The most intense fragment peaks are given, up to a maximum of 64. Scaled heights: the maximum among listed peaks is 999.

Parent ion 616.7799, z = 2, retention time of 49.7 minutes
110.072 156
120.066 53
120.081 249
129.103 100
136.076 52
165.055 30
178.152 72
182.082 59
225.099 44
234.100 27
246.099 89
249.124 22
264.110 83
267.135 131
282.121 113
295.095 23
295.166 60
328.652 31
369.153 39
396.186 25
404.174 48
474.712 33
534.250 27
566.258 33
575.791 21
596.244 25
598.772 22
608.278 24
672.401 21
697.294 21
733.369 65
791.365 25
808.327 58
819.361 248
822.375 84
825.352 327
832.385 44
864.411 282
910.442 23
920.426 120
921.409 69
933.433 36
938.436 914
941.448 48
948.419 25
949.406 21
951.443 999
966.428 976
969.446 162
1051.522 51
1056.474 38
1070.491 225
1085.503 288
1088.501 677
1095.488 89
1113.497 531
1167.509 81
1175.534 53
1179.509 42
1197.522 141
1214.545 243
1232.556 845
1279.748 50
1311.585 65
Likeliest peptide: GSHSMRYFFT
Confidence: 0.99
Mods: none; Monoisotopic mass: 1231.5444 Da; Precursor error: +0.7 ppm; Share of listed intensity explained: 75%; Cleavages seen: 9 of 9; Observed mass: 1231.545 Da; Order taken from the database: none
What each peak is: 120.066: y1; 267.135: y2; 733.369: y5; 864.411: y6; 951.443: y7; 1088.501: y8; 1175.534: y9; 282.121: b3; 369.153: b4; 328.652: b6++; 819.361: b7; 966.428: b8; 1113.497: b9; 249.124: y2-H2O; 933.433: y7-H2O; 1070.491: y8-H2O; 264.110: b3-H2O; 948.419: b8-H2O; 949.406: b8-NH3; 474.712: b8-H2O++; 1095.488: b9-H2O; 791.365: a7; 938.436: a8; 1085.503: a9; 1232.556: p; 225.099: internal-SH; 110.072: H immonium; 120.081: F immonium; 136.076: Y immonium

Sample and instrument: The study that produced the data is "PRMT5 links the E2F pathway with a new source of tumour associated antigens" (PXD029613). Species sampled: Homo sapiens. Immunopeptidomics of HLA class I peptides from HCT116 colon cancer cells treated with the PRMT5 inhibitor T1-44 or DMSO vehicle. The aim is to find retained-intron-derived peptides presented on MHC class I after PRMT5 inhibition. Sample conditions: strain: HCT116; material: colon cancer cells. Enzyme: none (no digestion step). MS/MS acquired on Orbitrap Fusion Lumos.